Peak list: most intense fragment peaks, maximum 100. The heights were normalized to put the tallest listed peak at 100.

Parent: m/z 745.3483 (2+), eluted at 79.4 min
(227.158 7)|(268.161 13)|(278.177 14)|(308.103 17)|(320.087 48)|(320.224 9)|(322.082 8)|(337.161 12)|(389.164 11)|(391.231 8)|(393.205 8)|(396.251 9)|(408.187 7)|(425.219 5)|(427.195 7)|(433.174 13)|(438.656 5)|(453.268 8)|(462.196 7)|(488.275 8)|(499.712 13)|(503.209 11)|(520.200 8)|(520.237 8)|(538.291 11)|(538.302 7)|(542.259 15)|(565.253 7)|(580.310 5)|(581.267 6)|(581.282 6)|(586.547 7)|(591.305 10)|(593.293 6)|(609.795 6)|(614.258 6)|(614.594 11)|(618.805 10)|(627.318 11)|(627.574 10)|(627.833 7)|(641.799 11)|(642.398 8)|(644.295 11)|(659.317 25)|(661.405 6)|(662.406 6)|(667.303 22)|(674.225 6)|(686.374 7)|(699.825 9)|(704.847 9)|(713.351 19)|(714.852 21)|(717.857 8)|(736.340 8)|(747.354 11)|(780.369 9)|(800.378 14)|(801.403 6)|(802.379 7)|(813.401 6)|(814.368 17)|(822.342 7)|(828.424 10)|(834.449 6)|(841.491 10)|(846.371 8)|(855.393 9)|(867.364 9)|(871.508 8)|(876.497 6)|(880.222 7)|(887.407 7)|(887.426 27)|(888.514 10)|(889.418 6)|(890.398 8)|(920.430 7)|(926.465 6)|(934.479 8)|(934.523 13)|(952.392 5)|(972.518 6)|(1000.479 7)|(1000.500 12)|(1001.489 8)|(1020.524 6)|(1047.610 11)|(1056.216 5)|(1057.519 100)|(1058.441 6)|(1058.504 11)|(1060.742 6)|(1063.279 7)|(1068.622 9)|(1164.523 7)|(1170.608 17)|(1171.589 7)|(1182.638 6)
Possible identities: {"N(+0.98)GM(+15.99)IGLSDFFFPK": 0.98}
PTMs: deamidation on N1 and oxidation on M3
Elemental formula: C70H100N14O20S
Calculated monoisotopic mass: 1488.6959 Da
Explained intensity: 29%
Cleavages seen: 8 of 12
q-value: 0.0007
Order taken from the database: N1-G2, D8-F9, F11-K13
Fragment matches: 320.087: b3; 391.231: y3; 433.174: b4; 538.302: y4; 659.317: y11++; 713.351: precursor-CH4SO++; 736.340: precursor-H2O++; 800.378: y6; 887.426: y7; 952.392: b9; 1000.500: y8; 1057.519: y9; 1170.608: y10

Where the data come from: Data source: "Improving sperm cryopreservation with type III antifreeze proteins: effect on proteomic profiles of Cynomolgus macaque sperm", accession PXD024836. Recorded for this sample: organism: Macaca fascicularis; material: sperm. The proteins underwent trypsin digestion. MS used: timsTOF Pro.